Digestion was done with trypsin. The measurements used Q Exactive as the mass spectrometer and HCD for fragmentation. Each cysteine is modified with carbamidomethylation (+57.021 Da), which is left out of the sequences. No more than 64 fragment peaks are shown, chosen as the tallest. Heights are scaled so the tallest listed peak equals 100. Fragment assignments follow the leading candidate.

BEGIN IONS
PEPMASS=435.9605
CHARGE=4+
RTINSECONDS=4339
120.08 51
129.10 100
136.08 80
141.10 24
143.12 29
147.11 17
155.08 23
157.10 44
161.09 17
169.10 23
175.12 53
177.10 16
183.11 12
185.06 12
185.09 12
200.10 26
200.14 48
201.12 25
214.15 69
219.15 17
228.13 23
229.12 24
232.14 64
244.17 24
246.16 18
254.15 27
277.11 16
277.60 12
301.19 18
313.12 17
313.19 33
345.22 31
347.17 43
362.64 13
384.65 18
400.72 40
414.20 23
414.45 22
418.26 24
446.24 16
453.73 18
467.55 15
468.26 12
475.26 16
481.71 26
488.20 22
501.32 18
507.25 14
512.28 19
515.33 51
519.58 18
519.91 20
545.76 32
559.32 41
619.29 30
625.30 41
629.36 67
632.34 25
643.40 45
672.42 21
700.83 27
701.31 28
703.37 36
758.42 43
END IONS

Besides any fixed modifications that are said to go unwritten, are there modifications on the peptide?
Yes, record deamidation on N13.

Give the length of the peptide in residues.
The peptide has 15 residues.

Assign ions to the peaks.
{"120.08": "Imm-F", "136.08": "Imm-Y", "157.10": "a2", "175.12": "y1", "185.09": "b2", "232.14": "y2", "254.15": "PGV internal", "347.17": "y3", "467.55": "y11^3", "475.26": "y4", "481.71": "y8^2", "519.58": "y13^3", "519.91": "y13^3 13C", "545.76": "y9^2", "619.29": "y10^2", "700.83": "y11^2"}

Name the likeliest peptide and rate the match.
SPGVYFKDEQDKN[+0.9840]GR [99%]

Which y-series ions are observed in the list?
y1, y2, y3, y4, y8, y9, y10, y11 and y13.

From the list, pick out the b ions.
b2.